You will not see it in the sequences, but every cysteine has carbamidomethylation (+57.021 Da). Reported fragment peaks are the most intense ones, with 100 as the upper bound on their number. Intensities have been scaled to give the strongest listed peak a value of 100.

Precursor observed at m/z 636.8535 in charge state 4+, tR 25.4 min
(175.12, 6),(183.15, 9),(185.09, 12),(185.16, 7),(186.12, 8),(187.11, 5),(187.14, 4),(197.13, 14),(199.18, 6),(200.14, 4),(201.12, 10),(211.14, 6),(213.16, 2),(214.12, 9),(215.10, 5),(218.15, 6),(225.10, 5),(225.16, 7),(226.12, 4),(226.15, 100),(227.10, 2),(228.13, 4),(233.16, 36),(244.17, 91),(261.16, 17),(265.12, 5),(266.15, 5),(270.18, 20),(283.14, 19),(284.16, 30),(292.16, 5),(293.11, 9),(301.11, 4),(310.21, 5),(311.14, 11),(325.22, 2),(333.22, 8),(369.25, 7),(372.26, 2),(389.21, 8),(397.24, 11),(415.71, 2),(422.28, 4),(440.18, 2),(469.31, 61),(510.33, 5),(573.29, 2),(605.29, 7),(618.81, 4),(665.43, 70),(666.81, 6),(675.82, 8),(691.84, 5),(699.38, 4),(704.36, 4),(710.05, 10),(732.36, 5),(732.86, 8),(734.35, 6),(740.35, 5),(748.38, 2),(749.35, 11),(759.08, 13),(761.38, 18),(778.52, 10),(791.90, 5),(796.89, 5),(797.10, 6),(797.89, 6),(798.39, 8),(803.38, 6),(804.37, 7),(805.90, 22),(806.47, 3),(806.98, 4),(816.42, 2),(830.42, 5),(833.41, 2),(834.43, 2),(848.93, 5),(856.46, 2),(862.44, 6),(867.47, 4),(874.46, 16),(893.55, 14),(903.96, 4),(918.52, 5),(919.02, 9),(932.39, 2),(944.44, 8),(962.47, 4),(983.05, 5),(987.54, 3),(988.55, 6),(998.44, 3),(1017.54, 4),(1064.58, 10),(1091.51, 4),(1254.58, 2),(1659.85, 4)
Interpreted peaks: 244.17 y2 +PK | 372.26 y3 +K | 469.31 y4 +P | 665.43 y6 +PV | 333.22 y6(2+) | 778.52 y7 +I | 893.55 y8 +D | 806.47 y14(2+) | 918.52 y16(2+) +SH | 983.05 y17(2+) +E | 1064.58 y18(2+) +Y | 710.05 y18(3+) | 759.08 y19(3+) +F | 270.18 b3 +GVI | 226.15 y2-H2O | 310.21 int. IPV | 325.22 int. VPK | 422.28 int. PVPK | 440.18 int. FYE | 806.98 y14(2+) isotope | 919.02 y16(2+) isotope
Putative peptide: GVIFYESHGKLEYKDIPVPKPK
Posterior probability: 0.99
Alternatives: nothing close
Molecular formula: C121H186N28O32
Calculated mass: 2543.3788 Da
Explained intensity: 44%
Species: Saccharomyces cerevisiae
Neutral mass: 2543.385 Da
Order not fixed by the main ion series: G1-I3, S7-H8, G9-K14, P17-V18, P21-K22

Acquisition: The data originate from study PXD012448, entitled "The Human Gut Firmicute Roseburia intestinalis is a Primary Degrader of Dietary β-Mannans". The origin of the sample is Roseburia intestinalis L1-82. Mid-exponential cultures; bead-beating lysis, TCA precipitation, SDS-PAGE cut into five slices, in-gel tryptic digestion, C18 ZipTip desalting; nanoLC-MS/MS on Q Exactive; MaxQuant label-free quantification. Recorded for this sample: strain: L1-82; genome: PRJNA30005; medium: YCFA with 0.5% glucose; time: mid-exponential phase. Protease for the digest: trypsin. The instrument was Q Exactive, and the fragmentation method was HCD.